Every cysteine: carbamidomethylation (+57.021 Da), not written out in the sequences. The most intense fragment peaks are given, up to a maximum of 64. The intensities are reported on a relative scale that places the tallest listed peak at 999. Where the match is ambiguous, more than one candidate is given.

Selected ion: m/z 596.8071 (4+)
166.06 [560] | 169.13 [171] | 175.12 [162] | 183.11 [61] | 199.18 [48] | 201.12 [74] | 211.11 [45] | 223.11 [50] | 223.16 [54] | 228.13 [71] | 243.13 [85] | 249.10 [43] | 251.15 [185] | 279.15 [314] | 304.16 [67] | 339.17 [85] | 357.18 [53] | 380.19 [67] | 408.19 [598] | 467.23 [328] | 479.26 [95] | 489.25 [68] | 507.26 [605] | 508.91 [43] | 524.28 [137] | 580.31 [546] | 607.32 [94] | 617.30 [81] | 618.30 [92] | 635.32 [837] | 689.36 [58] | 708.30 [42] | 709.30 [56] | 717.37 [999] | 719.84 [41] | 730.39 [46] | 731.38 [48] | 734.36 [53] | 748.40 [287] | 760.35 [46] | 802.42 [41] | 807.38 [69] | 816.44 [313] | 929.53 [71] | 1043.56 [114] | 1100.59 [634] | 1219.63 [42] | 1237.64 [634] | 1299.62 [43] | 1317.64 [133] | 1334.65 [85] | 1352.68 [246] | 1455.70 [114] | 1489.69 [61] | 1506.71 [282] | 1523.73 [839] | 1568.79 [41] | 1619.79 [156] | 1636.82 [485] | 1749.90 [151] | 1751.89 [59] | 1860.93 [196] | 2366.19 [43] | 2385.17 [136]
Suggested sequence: [Formyl]-HIEVQLLGDNHGNIVHLYER
Estimated confidence: 90%
Other possibilities: n/a
Mods: formylation on the N-terminus; Calculated monoisotopic mass: 2383.2033 Da; Error: -1.7 ppm; Explained intensity: 84%; Protein match: Pyruvate carboxylase (SMACR_05967, A0A8S8ZUM7); Location: 231-250; Observed mass: 2383.199 Da; Order not shown by the fragments: G8-N10
Assigned peaks:
166.06 [560] <b1> | 169.13 [171] <unassigned> | 175.12 [162] <y1> | 183.11 [61] <unassigned> | 199.18 [48] <unassigned> | 201.12 [74] <unassigned> | 211.11 [45] <unassigned> | 223.11 [50] <unassigned> | 223.16 [54] <unassigned> | 228.13 [71] <int VQ> | 243.13 [85] <int IE> | 249.10 [43] <unassigned> | 251.15 [185] <a2> | 279.15 [314] <b2> | 304.16 [67] <y2> | 339.17 [85] <int EVQ-H2O> | 357.18 [53] <int EVQ> | 380.19 [67] <a3> | 408.19 [598] <b3> | 467.23 [328] <y3> | 479.26 [95] <a4> | 489.25 [68] <b4-H2O> | 507.26 [605] <b4> | 508.91 [43] <unassigned> | 524.28 [137] <unassigned> | 580.31 [546] <y4> | 607.32 [94] <a5> | 617.30 [81] <b5-H2O> | 618.30 [92] <unassigned> | 635.32 [837] <b5> | 689.36 [58] <unassigned> | 708.30 [42] <unassigned> | 709.30 [56] <unassigned> | 717.37 [999] <y5> | 719.84 [41] <b13-NH3^2> | 730.39 [46] <b6-H2O> | 731.38 [48] <unassigned> | 734.36 [53] <unassigned> | 748.40 [287] <b6> | 760.35 [46] <unassigned> | 802.42 [41] <unassigned> | 807.38 [69] <unassigned> | 816.44 [313] <y6> | 929.53 [71] <y7> | 1043.56 [114] <y8> | 1100.59 [634] <y9> | 1219.63 [42] <y10-H2O> | 1237.64 [634] <y10> | 1299.62 [43] <unassigned> | 1317.64 [133] <unassigned> | 1334.65 [85] <y11-NH3> | 1352.68 [246] <unassigned> | 1455.70 [114] <b13> | 1489.69 [61] <unassigned> | 1506.71 [282] <y13-NH3> | 1523.73 [839] <y13> | 1568.79 [41] <b14> | 1619.79 [156] <y14-NH3> | 1636.82 [485] <y14> | 1749.90 [151] <y15> | 1751.89 [59] <unassigned> | 1860.93 [196] <y16-NH3> | 2366.19 [43] <unassigned> | 2385.17 [136] <unassigned>

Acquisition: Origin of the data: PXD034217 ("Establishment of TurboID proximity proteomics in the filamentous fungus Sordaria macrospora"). Taxon: Sordaria macrospora. Sample conditions: material: mycelium; medium: Sordaria Westergaard's medium with 50 nM biotin and 40 mg/L arginine; time: 4 days growth; treatment: biotin boost 10 µM, 30 min; extract: biotin affinity purification (Strep-Tactin). Cleavage enzyme: trypsin. Instrument | Q Exactive HF. Processing: isotope clusters collapsed and converted to charge 1; other peaks left as measured.